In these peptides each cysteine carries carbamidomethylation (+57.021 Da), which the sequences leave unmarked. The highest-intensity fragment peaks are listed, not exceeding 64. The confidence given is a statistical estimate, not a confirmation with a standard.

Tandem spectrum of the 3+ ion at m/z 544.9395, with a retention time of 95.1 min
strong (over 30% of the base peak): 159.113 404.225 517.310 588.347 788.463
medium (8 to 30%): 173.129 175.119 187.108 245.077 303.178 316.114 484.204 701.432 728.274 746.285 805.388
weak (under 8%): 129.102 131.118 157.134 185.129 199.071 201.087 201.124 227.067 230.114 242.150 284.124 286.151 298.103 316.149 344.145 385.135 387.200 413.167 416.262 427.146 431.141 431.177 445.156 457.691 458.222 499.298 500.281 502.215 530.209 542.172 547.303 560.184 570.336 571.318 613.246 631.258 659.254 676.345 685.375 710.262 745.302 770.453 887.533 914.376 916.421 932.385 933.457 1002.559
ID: SVEDAQ[Deamidated]DVSLALTQR
Estimated probability: 0.99
Mods: deamidation on Q6; Formula: C67H113N19O28; Explained intensity: 84%; Bonds covered: 13 of 14; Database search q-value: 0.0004; Protein: Collagen alpha-3(VI) chain (COL6A3, P12111); Protein positions: 1755-1769; Organism: Homo sapiens; Observed mass: 1631.797 Da; Order not shown by the fragments: S1-V2
Labelled peaks: 157.134 -> int(LA-CO), 159.113 -> a2, 173.129 -> int(SL-CO), 175.119 -> y1, 185.129 -> int(LA), 187.108 -> b2, 201.087 -> int(AQ[Deamidated]), 201.124 -> int(SL), 227.067 -> int(ED-H2O), 230.114 -> int(TQ), 245.077 -> int(ED), 286.151 -> y2-NH3, 298.103 -> int(EDA-H2O), 303.178 -> y2, 316.114 -> int(EDA), 316.149 -> b3, 344.145 -> int(VED), 387.200 -> y3-NH3, 404.225 -> y3, 413.167 -> b4-H2O, 431.141 -> int(DAQ[Deamidated]D), 431.177 -> b4, 445.156 -> int(EDAQ[Deamidated]), 484.204 -> b5-H2O, 499.298 -> y4-H2O, 500.281 -> y4-NH3, 502.215 -> b5, 517.310 -> y4, 570.336 -> y5-H2O, 571.318 -> y5-NH3, 588.347 -> y5, 613.246 -> b6-H2O, 631.258 -> b6, 701.432 -> y6, 728.274 -> b7-H2O, 746.285 -> b7, 770.453 -> y7-H2O, 788.463 -> y7, 887.533 -> y8, 914.376 -> b9-H2O, 932.385 -> b9, 1002.559 -> y9

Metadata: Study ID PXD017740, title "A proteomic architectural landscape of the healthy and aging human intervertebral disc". The sample was obtained from Homo sapiens. Conditions of this sample: material: intervertebral disc; extract: 4M guanidine hydrochloride extract, tryptic peptides; fraction: high pH reversed-phase fraction 2. The digest was prepared with trypsin. Spectra from Orbitrap Fusion Lumos, fragmentation method HCD.